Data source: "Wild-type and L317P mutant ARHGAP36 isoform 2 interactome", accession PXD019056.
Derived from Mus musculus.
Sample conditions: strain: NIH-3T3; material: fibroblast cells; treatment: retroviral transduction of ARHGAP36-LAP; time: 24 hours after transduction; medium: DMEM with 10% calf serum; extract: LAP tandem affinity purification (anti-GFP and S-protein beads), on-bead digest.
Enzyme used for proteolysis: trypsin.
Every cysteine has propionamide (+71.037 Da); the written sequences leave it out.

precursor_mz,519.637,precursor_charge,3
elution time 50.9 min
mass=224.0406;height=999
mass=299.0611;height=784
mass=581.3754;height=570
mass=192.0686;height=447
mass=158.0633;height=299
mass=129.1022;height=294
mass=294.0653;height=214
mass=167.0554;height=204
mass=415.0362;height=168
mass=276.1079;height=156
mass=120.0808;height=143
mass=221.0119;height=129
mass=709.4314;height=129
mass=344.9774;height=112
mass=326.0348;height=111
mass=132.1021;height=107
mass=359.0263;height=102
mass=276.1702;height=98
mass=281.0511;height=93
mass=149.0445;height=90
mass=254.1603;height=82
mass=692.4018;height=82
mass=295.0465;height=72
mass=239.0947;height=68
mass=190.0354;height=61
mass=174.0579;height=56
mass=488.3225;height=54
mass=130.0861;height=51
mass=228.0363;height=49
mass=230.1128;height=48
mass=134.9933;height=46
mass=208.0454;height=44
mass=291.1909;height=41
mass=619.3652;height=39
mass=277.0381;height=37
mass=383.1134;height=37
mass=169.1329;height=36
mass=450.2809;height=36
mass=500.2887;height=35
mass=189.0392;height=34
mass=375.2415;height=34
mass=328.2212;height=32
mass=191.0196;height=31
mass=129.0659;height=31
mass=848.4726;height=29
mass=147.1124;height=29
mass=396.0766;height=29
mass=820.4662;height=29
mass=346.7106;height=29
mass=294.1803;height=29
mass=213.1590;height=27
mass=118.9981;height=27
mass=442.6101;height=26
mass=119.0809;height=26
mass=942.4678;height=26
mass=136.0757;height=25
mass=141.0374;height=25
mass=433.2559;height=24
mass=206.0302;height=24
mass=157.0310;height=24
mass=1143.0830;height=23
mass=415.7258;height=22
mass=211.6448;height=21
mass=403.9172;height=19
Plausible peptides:
1. FKVLMTQQPRPVL - 0.99
PTMs: none
Elemental formula: C72H121N19O17S
Calculated mass: 1555.8909 Da
Matched intensity: 22%
Bond coverage: 8 of 12
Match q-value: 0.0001
Protein: H/ACA ribonucleoprotein complex subunit 3 (Nop10, Q9CQS2)
Position in protein: 52-64
Measured neutral mass: 1555.889 Da
Assigned peaks:
mass=224.0406;height=999 ?
mass=299.0611;height=784 ?
mass=581.3754;height=570 y5
mass=192.0686;height=447 ?
mass=158.0633;height=299 ?
mass=129.1022;height=294 ?
mass=294.0653;height=214 ?
mass=167.0554;height=204 ?
mass=415.0362;height=168 ?
mass=276.1079;height=156 ?
mass=120.0808;height=143 imm F
mass=221.0119;height=129 ?
mass=709.4314;height=129 y6
mass=344.9774;height=112 ?
mass=326.0348;height=111 ?
mass=132.1021;height=107 y1
mass=359.0263;height=102 ?
mass=276.1702;height=98 b2
mass=281.0511;height=93 ?
mass=149.0445;height=90 ?
mass=254.1603;height=82 ?
mass=692.4018;height=82 y6-NH3
mass=295.0465;height=72 ?
mass=239.0947;height=68 ?
mass=190.0354;height=61 ?
mass=174.0579;height=56 ?
mass=488.3225;height=54 b4
mass=130.0861;height=51 ?
mass=228.0363;height=49 ?
mass=230.1128;height=48 ?
mass=134.9933;height=46 ?
mass=208.0454;height=44 ?
mass=291.1909;height=41 y5^2
mass=619.3652;height=39 b5
mass=277.0381;height=37 ?
mass=383.1134;height=37 ?
mass=169.1329;height=36 ?
mass=450.2809;height=36 internal PRPV
mass=500.2887;height=35 ?
mass=189.0392;height=34 ?
mass=375.2415;height=34 b3
mass=328.2212;height=32 y3
mass=191.0196;height=31 ?
mass=129.0659;height=31 ?
mass=848.4726;height=29 b7
mass=147.1124;height=29 ?
mass=396.0766;height=29 ?
mass=820.4662;height=29 y7-NH3
mass=346.7106;height=29 y6-NH3^2
mass=294.1803;height=29 ?
mass=213.1590;height=27 y2-H2O
mass=118.9981;height=27 ?
mass=442.6101;height=26 ?
mass=119.0809;height=26 ?
mass=942.4678;height=26 ?
mass=136.0757;height=25 ?
mass=141.0374;height=25 ?
mass=433.2559;height=24 ?
mass=206.0302;height=24 ?
mass=157.0310;height=24 ?
mass=1143.0830;height=23 ?
mass=415.7258;height=22 b7-H2O^2
mass=211.6448;height=21 ?
mass=403.9172;height=19 ?